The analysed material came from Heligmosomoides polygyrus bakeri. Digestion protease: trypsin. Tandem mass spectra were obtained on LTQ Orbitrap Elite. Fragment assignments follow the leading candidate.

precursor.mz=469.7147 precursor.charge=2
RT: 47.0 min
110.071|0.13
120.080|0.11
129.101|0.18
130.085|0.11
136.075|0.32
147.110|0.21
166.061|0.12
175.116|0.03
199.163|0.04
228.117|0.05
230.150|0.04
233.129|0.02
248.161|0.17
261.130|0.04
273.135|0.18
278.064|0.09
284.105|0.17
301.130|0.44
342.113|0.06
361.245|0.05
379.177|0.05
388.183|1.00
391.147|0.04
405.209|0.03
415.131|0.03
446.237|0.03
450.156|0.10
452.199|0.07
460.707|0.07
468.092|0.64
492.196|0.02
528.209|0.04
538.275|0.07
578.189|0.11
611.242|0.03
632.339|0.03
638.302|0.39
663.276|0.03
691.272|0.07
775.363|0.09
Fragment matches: 110.071 = H immonium; 129.101 = y1-18; 130.085 = y1-17; 136.075 = Y immonium; 147.110 = y1; 230.150 = y2-18; 248.161 = y2; 273.135 = a2; 278.064 = internal C(mmts)Q; 301.130 = b2; 361.245 = y3; 379.177 = y6-18(2+); 388.183 = y6(2+); 391.147 = internal C(mmts)QL; 460.707 = precursor-18(2+); 492.196 = internal C(mmts)QLT; 528.209 = internal HC(mmts)QL; 578.189 = b4; 638.302 = y5; 663.276 = a5; 691.272 = b5; 775.363 = y6
ID: YHC(mmts)QLTK
How sure: very strong, 98%
Also possible: none
Formula: C40H63N11O11S2 | Calculated monoisotopic mass: 937.4150 Da | Precursor error: -0.2 ppm | Explained intensity: 70% | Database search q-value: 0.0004 | Taxon: Heligmosomoides polygyrus | Stretches of unproven order: C3-Q4